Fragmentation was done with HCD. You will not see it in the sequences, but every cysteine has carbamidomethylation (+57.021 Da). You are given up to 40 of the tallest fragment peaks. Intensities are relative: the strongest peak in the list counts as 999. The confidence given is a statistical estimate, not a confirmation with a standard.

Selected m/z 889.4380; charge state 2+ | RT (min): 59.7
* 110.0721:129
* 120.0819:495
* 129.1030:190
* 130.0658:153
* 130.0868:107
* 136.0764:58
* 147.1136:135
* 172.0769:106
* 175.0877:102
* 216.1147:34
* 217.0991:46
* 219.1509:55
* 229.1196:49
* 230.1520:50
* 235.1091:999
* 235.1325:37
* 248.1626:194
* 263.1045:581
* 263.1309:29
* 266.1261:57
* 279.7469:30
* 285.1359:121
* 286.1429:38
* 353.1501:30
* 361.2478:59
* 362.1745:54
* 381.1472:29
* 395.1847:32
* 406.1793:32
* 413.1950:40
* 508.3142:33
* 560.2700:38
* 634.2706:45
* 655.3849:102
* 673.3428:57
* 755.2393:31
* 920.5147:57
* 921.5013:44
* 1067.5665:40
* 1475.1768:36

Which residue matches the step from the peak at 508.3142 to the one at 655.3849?
Taking the difference yields 147.0707, in agreement with phenylalanine (F), residue mass 147.0684.

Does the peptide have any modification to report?
Modifications to report: none.

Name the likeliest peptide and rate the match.
DFVEGYFHQFFLTK, probability 0.99

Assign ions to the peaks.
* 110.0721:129 H immonium
* 120.0819:495 F immonium
* 129.1030:190 y1-H2O
* 130.0658:153 none
* 130.0868:107 y1-NH3
* 136.0764:58 Y immonium
* 147.1136:135 y1
* 172.0769:106 none
* 175.0877:102 none
* 216.1147:34 none
* 217.0991:46 none
* 219.1509:55 none
* 229.1196:49 internal VE
* 230.1520:50 y2-H2O
* 235.1091:999 a2
* 235.1325:37 none
* 248.1626:194 y2
* 263.1045:581 b2
* 263.1309:29 none
* 266.1261:57 internal HQ
* 279.7469:30 none
* 285.1359:121 internal FH
* 286.1429:38 internal VEG
* 353.1501:30 none
* 361.2478:59 y3
* 362.1745:54 b3
* 381.1472:29 none
* 395.1847:32 none
* 406.1793:32 none
* 413.1950:40 internal FHQ
* 508.3142:33 y4
* 560.2700:38 none
* 634.2706:45 none
* 655.3849:102 y5
* 673.3428:57 none
* 755.2393:31 none
* 920.5147:57 y7
* 921.5013:44 none
* 1067.5665:40 y8
* 1475.1768:36 none